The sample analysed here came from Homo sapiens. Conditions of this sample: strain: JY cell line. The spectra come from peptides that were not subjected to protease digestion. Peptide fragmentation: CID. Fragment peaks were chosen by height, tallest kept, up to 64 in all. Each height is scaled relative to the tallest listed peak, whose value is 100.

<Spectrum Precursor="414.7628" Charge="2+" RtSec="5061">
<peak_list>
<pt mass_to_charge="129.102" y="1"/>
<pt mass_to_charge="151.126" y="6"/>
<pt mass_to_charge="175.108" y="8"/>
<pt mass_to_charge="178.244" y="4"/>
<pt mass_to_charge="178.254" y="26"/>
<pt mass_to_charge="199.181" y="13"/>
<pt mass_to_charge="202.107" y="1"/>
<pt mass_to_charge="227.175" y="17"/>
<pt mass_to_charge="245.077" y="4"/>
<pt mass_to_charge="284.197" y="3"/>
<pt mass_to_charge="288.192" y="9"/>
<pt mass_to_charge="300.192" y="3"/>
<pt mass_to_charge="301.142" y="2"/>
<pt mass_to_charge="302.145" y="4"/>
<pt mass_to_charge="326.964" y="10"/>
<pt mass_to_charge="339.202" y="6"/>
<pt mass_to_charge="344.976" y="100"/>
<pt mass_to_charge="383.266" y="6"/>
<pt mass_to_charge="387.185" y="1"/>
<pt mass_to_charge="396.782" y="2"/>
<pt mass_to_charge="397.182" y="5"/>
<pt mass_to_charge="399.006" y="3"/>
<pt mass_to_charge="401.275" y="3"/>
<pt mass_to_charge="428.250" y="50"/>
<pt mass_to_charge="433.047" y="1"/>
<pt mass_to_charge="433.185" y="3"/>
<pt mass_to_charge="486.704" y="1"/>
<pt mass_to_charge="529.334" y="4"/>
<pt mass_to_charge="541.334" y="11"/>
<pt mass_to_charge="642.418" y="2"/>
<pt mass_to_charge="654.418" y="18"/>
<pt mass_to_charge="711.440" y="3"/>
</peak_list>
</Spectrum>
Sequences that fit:
1. SVLGALIGV 95%
Mods: none
Elemental formula: C38H69N9O11
Mass error: -0.7 ppm
Protein's organism: Homo sapiens
Order not fixed by the main ion series: S1-V2, G4-A5
Peak identities:
- 175.108: y2
- 288.192: y3
- 401.275: y4
- 529.334: y6
- 642.418: y7
- 300.192: b3
- 428.250: b5
- 541.334: b6
- 654.418: b7
- 711.440: b8
- 383.266: y4-18
- 339.202: b4-18
- 284.197: internal LIG